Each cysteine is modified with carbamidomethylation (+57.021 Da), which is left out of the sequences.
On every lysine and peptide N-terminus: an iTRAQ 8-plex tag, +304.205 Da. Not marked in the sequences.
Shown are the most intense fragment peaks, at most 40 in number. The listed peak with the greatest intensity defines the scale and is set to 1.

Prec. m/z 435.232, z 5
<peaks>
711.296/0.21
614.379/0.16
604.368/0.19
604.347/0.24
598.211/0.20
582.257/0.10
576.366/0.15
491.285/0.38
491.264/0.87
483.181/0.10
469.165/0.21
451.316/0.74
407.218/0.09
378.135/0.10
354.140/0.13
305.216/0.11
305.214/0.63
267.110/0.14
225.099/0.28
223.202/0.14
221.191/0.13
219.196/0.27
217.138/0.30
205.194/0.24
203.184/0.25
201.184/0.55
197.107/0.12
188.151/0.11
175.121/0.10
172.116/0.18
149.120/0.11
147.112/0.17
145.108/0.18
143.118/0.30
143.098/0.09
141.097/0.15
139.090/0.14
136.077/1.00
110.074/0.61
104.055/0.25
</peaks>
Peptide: EGLMLDSHEELYK
Conf.: 0.90
Formula: C82[13C]14H154N22[15N]2O30S | Share of listed intensity explained: 44% | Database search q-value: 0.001 | From protein: AAA+ ATPase domain-containing protein (DYNC1H1, A0ABI7XU61) | Location: 3040-3052 | Organism: Felis catus | Residues the ladder does not order: E1-G2, M4-L11
Labelled peaks:
* 104.055 = imm M
* 110.074 = imm H
* 136.077 = imm Y
* 305.214 = whole tag
* 354.140 = internal-SHE
* 451.316 = y(1)
* 469.165 = internal-DSHE
* 483.181 = internal-SHEE
* 491.285 = b(2)
* 576.366 = a(3)
* 604.368 = b(3)
* 614.379 = y(2)

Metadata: Organism(s): Felis catus. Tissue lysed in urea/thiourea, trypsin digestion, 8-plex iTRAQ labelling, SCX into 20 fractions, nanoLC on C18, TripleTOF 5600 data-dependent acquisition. The protease here was trypsin. The peptides were measured on TripleTOF 5600.